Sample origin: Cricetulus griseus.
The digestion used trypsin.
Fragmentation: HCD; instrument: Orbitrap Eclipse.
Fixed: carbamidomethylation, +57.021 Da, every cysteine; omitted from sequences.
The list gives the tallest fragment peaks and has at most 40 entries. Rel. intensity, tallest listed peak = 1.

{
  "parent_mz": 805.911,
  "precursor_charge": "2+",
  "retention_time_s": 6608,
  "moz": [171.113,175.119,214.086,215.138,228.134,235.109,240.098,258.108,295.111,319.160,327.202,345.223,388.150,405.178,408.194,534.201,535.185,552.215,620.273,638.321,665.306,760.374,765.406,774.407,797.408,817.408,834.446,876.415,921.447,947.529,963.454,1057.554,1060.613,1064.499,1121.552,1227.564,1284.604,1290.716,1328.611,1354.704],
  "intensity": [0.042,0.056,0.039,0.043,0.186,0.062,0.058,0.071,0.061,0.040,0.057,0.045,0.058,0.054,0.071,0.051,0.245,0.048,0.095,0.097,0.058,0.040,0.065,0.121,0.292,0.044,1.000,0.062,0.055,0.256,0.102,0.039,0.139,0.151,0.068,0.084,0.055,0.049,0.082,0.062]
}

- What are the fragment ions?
  175.119 is y1+ +R, 345.223 is y3+ +GL, 774.407 is y8+, 921.447 is y9+ +M[Oxidation], 1121.552 is y11+ +SI, 228.134 is b2+ +IN, 327.202 is b3+ +V, 1057.554 is y11-CH4SO+, 876.415 is b8-H2O+, 797.408 is precursor-NH3++, 405.178 is int. SIM[Oxidation]G

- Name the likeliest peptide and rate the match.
  INVYSIM[Oxidation]GGSIDGLR, very strong, 99%
Probably mixed in: GLLTYTSWEDALSR/2 at m/z 806.40, with 171.113 is b2+, 963.454 is y8+, 1064.499 is y9+, 1227.564 is y10+, 1328.611 is y11+